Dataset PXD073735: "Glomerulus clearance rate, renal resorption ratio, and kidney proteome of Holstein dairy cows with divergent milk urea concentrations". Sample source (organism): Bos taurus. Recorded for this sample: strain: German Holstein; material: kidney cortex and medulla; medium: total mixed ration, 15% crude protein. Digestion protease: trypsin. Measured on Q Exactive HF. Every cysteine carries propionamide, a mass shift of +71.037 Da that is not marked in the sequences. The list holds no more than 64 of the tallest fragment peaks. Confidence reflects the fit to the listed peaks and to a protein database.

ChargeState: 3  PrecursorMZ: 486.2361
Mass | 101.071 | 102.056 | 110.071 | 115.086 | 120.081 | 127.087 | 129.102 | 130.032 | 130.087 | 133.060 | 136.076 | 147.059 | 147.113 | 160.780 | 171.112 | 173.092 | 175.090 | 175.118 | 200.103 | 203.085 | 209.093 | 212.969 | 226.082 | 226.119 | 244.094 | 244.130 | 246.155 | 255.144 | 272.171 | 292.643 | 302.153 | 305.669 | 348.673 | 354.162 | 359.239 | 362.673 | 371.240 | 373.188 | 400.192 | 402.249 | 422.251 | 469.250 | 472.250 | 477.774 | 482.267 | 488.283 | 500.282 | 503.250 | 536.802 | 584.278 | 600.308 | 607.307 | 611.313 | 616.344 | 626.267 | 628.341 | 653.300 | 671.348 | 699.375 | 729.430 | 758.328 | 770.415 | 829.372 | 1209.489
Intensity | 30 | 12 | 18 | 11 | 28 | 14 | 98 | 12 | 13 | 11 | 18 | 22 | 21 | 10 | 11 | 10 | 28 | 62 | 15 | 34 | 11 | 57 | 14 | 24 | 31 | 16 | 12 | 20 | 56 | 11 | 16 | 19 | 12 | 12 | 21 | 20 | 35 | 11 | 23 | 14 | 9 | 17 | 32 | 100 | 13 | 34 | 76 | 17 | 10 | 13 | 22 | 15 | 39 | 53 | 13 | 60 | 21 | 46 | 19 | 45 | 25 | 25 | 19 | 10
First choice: DQRPSCAQEVPR [99%]
Mods: only the fixed ones
Elemental formula: C58H97N21O21S
Calculated monoisotopic mass: 1455.6889 Da
Intensity explained: 40%
Bonds covered: 10 of 11
Protein match: Sequestosome 1 (SQSTM1, A0A3Q1LVE4)
Position in protein: 108-119
Organism: Bos taurus
Order not shown by the fragments: P4-S5
What each peak is: 175.118 [y1], 272.171 [y2], 371.240 [y3], 500.282 [y4], 628.341 [y5], 699.375 [y6], 607.307 [y10++], 671.348 [y11++], 244.094 [b2], 400.192 [b3], 584.278 [b5], 292.643 [b5++], 758.328 [b6], 829.372 [b7], 255.144 [y2-NH3], 482.267 [y4-H2O], 611.313 [y5-NH3], 305.669 [y5-H2O++], 226.082 [b2-H2O], 469.250 [QRPS internal], 101.071 [Q immonium], 102.056 [E immonium]